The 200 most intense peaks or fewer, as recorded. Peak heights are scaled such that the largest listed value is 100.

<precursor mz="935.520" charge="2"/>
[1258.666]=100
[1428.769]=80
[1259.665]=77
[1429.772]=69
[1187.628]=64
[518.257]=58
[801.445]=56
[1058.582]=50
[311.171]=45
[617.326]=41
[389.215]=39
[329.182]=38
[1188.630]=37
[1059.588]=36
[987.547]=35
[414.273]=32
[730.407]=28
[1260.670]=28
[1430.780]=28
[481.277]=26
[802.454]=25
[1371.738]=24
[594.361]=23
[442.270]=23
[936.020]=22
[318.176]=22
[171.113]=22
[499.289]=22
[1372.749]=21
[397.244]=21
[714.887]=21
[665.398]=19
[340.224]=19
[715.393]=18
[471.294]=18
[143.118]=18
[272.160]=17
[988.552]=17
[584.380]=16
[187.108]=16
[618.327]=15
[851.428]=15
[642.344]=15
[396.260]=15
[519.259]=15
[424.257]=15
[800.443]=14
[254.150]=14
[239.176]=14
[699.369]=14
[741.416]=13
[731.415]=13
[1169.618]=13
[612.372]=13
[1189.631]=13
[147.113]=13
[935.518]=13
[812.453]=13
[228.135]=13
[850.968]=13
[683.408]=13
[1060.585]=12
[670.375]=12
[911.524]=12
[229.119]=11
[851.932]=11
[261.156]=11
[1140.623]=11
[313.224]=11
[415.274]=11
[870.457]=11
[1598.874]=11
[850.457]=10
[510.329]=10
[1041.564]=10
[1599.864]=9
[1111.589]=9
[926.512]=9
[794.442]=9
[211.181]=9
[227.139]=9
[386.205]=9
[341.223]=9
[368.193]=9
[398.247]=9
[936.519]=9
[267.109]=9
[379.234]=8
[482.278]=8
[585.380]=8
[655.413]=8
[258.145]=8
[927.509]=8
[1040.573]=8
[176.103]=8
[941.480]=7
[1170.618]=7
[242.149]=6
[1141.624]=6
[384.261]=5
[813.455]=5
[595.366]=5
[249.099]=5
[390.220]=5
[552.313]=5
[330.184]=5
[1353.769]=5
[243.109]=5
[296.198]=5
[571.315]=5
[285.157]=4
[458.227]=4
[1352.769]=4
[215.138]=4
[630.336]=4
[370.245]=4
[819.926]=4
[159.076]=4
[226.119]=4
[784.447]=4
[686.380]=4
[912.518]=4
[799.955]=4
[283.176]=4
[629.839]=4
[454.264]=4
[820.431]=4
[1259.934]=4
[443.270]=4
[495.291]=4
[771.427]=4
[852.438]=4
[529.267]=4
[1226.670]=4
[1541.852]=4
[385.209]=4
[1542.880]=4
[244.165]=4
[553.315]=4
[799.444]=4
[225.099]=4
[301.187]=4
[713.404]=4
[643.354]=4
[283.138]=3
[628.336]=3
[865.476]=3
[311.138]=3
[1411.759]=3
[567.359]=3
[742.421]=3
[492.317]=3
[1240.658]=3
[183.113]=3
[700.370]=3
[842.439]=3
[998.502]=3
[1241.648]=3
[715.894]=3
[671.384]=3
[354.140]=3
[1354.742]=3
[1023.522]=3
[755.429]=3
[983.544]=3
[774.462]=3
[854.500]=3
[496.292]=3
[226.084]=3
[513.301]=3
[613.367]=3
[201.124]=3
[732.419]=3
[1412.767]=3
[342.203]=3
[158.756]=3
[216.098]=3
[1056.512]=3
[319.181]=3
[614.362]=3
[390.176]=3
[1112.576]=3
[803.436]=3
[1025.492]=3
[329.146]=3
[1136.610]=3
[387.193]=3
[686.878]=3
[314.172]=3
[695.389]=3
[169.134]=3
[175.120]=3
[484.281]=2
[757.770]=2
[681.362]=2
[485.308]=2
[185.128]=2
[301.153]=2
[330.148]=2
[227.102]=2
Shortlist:
1) GLTGLGLAEAK[+58.0055]ALVEAGNK	favoured, 75%
Measured neutral mass: 1869.025 Da
Peak annotations:
143.118	a2
147.113	y1
159.076	int(TG)
171.113	b2
185.128	int(LA)
201.124	int(VE-CO)
215.138	int(LT)
228.135	int(GLG)
229.119	int(VE)
242.149	int(GLA)
243.109	int(AGN)
244.165	a3
254.150	b3-H2O
258.145	int(AK[+58.0055])
261.156	y2
272.160	b3
301.153	y3-NH3
301.187	a4
311.171	b4-H2O
314.172	int(LAE)
318.176	y3
319.181	y3 13C
329.182	b4
330.184	b4 13C
342.203	int(LVE)
385.209	int(LAEA)
389.215	y4
390.220	y4 13C
414.273	a5
415.274	a5 13C
424.257	b5-H2O
442.270	b5
443.270	b5 13C
458.227	int(AEAK[+58.0055])
471.294	a6
481.277	b6-H2O
482.278	b6-H2O 13C
499.289	b6
518.257	y5
519.259	y5 13C
584.380	a7
585.380	a7 13C
594.361	b7-H2O
595.366	b7-H2O 13C
612.372	b7
617.326	y6
618.327	y6 13C
629.839	y12++
630.336	y12++ 13C
655.413	a8
665.398	b8-H2O
683.408	b8
686.380	y13++
686.878	y13++ 13C
714.887	y14++
715.393	y14++ 13C
715.894	y14++ 13C2
730.407	y7
731.415	y7 13C
732.419	y7 13C2
741.416	b15++
771.427	y15++
794.442	b9-H2O
801.445	y8
802.454	y8 13C
812.453	b9
813.455	b9 13C
850.457	y17++
865.476	b10-H2O
926.512	prec-H2O++
935.518	prec++
936.020	prec++ 13C
936.519	prec++ 13C2
987.547	y9
988.552	y9 13C
1040.573	y10-H2O
1041.564	y10-NH3
1058.582	y10
1059.588	y10 13C
1060.585	y10 13C2
1140.623	b12
1141.624	b12 13C
1169.618	y11-H2O
1170.618	y11-H2O 13C
1187.628	y11
1188.630	y11 13C
1189.631	y11 13C2
1240.658	y12-H2O
1258.666	y12
1259.665	y12 13C
1260.670	y12 13C2
1352.769	b14
1353.769	b14 13C
1371.738	y13
1372.749	y13 13C
1411.759	y14-NH3
1412.767	y14-NH3 13C
1428.769	y14
1429.772	y14 13C
1430.780	y14 13C2
1541.852	y15
1598.874	y16
1599.864	y16 13C

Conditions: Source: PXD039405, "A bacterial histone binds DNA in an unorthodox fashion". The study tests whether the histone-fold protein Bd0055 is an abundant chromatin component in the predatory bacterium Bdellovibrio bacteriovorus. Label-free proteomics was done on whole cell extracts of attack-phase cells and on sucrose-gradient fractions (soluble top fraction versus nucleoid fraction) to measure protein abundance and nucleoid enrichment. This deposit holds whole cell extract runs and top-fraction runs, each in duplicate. Whole cell extracts or sucrose-gradient fractions digested with LysC/trypsin (iST PreOmics kit); nano-LC C18 with DMSO/formic acid gradients; data-dependent positive mode on Q Exactive (HCD) or LTQ Orbitrap Velos (CID); MaxQuant label-free quantification. The peptides come from proteins digested with trypsin. Fragmentation | HCD.